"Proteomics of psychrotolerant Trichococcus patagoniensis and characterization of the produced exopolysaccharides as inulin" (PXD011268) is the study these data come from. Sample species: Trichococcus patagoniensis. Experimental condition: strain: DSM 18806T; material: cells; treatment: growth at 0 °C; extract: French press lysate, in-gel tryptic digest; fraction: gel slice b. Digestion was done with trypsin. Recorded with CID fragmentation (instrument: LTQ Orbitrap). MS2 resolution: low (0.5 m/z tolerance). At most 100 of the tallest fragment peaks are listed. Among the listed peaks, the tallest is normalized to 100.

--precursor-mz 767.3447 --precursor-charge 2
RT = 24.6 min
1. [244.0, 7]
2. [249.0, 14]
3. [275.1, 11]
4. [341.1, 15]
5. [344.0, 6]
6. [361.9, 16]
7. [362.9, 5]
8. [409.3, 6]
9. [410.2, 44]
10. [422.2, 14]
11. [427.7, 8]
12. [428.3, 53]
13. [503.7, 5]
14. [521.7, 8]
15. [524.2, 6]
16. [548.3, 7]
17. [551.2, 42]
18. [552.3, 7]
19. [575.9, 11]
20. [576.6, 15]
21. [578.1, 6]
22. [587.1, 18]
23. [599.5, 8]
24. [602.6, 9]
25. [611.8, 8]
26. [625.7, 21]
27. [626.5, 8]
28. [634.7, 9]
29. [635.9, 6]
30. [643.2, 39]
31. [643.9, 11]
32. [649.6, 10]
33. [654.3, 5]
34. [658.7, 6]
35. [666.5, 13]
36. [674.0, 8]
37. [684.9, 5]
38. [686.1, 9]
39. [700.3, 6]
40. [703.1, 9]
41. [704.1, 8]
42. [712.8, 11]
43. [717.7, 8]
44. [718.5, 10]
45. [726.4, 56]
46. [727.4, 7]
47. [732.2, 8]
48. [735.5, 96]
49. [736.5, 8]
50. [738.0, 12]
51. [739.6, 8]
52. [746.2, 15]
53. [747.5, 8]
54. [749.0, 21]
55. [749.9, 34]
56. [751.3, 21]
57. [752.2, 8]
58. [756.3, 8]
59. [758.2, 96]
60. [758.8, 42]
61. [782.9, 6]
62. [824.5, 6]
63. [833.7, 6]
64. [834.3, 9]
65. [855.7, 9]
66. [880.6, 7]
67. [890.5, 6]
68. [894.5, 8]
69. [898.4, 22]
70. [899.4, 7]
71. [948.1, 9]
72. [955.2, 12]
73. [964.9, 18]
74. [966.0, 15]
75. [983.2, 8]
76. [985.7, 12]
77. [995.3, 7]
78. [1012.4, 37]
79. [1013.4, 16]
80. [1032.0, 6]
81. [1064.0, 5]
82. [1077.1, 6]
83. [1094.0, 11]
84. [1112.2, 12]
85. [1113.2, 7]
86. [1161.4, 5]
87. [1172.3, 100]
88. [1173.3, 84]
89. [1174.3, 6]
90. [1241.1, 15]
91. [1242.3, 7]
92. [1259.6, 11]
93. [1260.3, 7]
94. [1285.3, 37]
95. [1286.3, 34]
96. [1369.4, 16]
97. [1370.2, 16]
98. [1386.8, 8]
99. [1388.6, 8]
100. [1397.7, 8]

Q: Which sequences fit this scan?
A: M(+15.99)TIC(+57.02)NM(+15.99)SIEFGAK (prob. 0.99)

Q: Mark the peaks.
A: 275.1 is y(3); 422.2 is y(4); 551.2 is y(5); 751.3 is y(7); 898.4 is y(8); 1012.4 is y(9); 1172.3 is y(10); 1285.3 is y(11); 643.2 is y(11)^2; 249.0 is b(2); 361.9 is b(3); 983.2 is b(8); 1112.2 is b(9); 1259.6 is b(10); 995.3 is y(9)-NH3; 344.0 is b(3)-H2O; 1369.4 is b(12)-H2O; 758.2 is precursor-H2O^2; 362.9 is b(3) 13C; 552.3 is y(5) 13C; 752.2 is y(7) 13C; 899.4 is y(8) 13C; 1013.4 is y(9) 13C; 1113.2 is b(9) 13C; 1173.3 is y(10) 13C; 1286.3 is y(11) 13C

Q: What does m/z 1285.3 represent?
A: Peak m/z 1285.3 -> y(11): the last 11 residues (ICNMSIEFGAK), charge 1+.